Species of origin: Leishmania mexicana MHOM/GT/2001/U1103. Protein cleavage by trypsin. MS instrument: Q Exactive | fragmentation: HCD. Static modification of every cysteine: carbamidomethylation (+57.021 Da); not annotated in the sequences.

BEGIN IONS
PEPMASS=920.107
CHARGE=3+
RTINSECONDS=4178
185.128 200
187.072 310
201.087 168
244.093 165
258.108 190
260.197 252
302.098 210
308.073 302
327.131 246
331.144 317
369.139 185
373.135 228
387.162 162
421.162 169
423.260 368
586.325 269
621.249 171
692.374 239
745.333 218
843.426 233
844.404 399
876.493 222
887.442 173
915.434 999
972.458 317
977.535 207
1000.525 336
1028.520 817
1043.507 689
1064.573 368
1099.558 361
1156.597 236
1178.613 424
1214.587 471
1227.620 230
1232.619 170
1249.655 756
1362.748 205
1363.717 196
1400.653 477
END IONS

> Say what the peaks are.
185.128 is int(AI), 187.072 is int(AD), 201.087 is int(AE), 244.093 is int(ADG), 258.108 is int(EQ), 260.197 is y2, 302.098 is int(DGE), 373.135 is int(ADGE), 423.260 is y3, 586.325 is y4, 745.333 is b6, 843.426 is y6, 844.404 is b7, 887.442 is a8, 915.434 is b8, 972.458 is y7, 1000.525 is a9, 1028.520 is b9, 1043.507 is y8, 1099.558 is b10, 1156.597 is y9, 1214.587 is b11, 1227.620 is y10, 1400.653 is b13

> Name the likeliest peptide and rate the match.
{"ACEIRDVAIADGEMAIAEEQYYIK": 0.98}